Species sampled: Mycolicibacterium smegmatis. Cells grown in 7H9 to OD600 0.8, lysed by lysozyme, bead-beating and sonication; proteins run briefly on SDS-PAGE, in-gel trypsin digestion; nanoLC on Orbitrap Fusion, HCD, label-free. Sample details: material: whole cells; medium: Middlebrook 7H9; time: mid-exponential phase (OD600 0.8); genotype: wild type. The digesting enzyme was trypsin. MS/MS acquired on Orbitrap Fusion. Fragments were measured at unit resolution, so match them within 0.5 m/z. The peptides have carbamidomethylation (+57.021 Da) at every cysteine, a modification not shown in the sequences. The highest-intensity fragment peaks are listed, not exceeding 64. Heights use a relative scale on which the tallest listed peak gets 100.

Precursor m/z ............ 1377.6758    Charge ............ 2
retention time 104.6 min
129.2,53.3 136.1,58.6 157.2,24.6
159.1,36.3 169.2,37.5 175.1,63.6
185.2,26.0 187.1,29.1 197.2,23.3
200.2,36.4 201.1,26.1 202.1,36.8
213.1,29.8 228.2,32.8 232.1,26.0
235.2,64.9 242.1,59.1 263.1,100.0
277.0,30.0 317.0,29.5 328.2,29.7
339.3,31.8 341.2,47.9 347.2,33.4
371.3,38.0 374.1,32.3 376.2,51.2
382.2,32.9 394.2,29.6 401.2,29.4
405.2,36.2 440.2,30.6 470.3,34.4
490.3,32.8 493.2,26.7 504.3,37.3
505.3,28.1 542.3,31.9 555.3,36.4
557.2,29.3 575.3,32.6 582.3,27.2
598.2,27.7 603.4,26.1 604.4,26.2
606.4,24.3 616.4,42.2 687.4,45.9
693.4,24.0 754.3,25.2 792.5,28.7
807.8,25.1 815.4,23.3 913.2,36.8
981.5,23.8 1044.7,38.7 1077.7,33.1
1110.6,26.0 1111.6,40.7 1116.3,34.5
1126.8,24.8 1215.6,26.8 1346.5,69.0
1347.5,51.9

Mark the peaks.
ion	m/z
y1 +R	175.1
y5	616.4
y6 +A	687.4
y8 +FF	981.5
y9 +E	1110.6
y11 +HV	1346.5
b2 +VY	263.1
b3 +L	376.2
b4 +Q	504.3
b5 +V	603.4
y1-18	157.2
y5-18	598.2
a2	235.2
Y immonium	136.1
y11 isotope	1347.5

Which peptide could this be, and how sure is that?
VYLQVLDM(+15.99)SDLDHVEFFANEVVR - firm

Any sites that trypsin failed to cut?
Zero missed sites.

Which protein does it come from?
Monooxygenase (MSMEG_0702, A0QQC1), residues 285 to 307.

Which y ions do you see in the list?
y1, y5, y6, y8, y9 and y11.